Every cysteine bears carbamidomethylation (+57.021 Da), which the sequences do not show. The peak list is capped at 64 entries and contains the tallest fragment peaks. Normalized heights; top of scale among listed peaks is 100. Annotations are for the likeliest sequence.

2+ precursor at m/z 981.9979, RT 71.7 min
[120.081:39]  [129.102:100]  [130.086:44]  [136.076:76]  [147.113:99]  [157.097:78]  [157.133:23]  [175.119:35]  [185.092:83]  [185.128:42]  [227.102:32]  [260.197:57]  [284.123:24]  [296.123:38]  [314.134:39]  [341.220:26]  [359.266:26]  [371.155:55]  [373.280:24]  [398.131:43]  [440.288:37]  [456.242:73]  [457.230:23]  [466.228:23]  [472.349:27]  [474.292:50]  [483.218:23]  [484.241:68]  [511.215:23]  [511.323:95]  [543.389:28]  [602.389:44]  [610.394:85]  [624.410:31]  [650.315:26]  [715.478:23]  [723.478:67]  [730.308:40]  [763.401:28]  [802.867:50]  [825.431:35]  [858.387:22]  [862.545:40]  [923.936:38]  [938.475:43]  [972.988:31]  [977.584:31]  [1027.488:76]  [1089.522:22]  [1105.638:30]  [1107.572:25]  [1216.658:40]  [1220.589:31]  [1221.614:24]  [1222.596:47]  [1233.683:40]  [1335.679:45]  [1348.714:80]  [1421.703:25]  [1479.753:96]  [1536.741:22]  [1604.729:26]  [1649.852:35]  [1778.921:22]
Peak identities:
147.113	y1 +K
260.197	y2 +I
359.266	y3 +V
474.292	y4 +D
602.389	y5 +K
715.478	y6 +L
862.545	y7 +F
1105.638	y9 +QD
1233.683	y10 +Q
1348.714	y11 +D
1479.753	y12 +M
1649.852	y14 +GL
825.431	y14(2+)
1778.921	y15 +E
938.475	y16(2+) +P
185.092	b2 +SP
314.134	b3 +E
371.155	b4 +G
484.241	b5 +L
730.308	b7 +MD
1604.729	b14
802.867	b14(2+)
129.102	y1-H2O
130.086	y1-NH3
1216.658	y10-NH3
296.123	b3-H2O
466.228	b5-H2O
157.097	a2
972.988	precursor-H2O(2+)
227.102	int(PE)
284.123	int(PEG)
120.081	Imm-F
Top hit: SPEGLMDQQDFLKDVIK
Probability correct: 0.99
Other candidates: -
Elemental formula: C86H139N21O29S
Monoisotopic mass: 1961.9768 Da
Bond coverage: 15 of 16
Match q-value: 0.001
Neutral mass: 1961.981 Da
Peptide ends: one end was not made by the enzyme
Order not fixed by the main ion series: Q9-D10

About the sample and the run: Recorded for this sample: organism: Metallosphaera javensis; material: whole cells; treatment: none (host monoculture). Proteins were digested with trypsin. Spectra were recorded on Orbitrap Exploris 480 using HCD fragmentation.